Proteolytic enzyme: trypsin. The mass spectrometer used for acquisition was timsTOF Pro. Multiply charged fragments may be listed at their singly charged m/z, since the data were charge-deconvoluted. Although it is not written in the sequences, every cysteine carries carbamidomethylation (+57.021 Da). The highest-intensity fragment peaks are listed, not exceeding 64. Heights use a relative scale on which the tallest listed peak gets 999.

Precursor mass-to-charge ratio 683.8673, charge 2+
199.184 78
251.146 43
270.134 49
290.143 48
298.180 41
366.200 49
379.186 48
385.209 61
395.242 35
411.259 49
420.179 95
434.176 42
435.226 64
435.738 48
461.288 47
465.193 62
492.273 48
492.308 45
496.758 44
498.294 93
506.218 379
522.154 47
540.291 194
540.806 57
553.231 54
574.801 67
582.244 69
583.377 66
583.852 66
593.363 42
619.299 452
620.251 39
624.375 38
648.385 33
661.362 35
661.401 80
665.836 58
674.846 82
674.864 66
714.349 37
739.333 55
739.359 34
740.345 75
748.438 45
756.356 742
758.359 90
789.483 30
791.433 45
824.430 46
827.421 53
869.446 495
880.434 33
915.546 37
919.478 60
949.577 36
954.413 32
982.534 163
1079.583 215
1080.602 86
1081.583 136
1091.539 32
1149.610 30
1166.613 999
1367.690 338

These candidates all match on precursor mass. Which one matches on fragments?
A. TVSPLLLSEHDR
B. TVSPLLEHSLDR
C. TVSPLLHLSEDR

The answer is C.

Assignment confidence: high, 99%
Explained peaks: 290.143: y2, 385.209: b4, 411.259: internal SPLL, 435.226: y7^2, 461.288: internal PLLH, 498.294: b5, 506.218: y4, 540.291: y9^2, 574.801: y10-H2O^2, 593.363: b6-H2O, 619.299: y5, 661.401: internal PLLHLS, 674.864: precursor-H2O^2, 739.333: y6-NH3, 748.438: b7, 756.356: y6, 869.446: y7, 982.534: y8, 1079.583: y9, 1149.610: y10-NH3, 1166.613: y10